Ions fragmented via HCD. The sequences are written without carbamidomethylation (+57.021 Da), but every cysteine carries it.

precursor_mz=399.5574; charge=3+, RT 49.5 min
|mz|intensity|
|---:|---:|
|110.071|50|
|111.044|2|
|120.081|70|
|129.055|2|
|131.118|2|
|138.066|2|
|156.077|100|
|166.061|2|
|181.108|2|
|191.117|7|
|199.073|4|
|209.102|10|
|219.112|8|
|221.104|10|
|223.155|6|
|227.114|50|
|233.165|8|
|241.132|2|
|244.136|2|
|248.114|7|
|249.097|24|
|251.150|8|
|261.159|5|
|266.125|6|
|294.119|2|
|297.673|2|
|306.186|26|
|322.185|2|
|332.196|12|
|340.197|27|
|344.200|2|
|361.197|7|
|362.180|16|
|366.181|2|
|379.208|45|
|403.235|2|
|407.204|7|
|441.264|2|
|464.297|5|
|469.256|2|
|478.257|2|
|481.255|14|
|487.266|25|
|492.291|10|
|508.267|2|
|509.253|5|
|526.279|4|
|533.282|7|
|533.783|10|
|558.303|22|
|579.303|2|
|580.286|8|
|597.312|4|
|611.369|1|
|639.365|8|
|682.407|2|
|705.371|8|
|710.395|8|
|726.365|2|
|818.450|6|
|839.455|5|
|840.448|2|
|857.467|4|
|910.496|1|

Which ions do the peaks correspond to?
156.077 [y1], 120.081 [immonium F], 110.071 [immonium H], 227.114 [y2], 379.208 [b3], 340.197 [y3], 487.266 [y4], 558.303 [y5], 362.180 [b3-NH3], 332.196 [int(LFA)], 492.291 [b4], 209.102 [y2-H2O], 219.112 [int(FA)], 710.395 [b6], 251.150 [int(HL)], 639.365 [b5], 233.165 [int(LF-CO)], 705.371 [y6], 191.117 [int(FA-CO)], 361.197 [b3-H2O], 223.155 [int(HL-CO)], 266.125 [int(QH)], 818.450 [y7], 839.455 [b7-H2O], 261.159 [int(LF)], 464.297 [a4], 857.467 [b7], 526.279 [int(QHLF)], 682.407 [a6], 366.181 [int(FAF)], 469.256 [y4-H2O], 244.136 [y4++], 403.235 [int(AFLA)], 138.066 [y1-H2O], 322.185 [y3-H2O], 478.257 [y8++], 840.448 [b7-NH3], 611.369 [a5]

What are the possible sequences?
LQHLFAFLAH - firm, 99%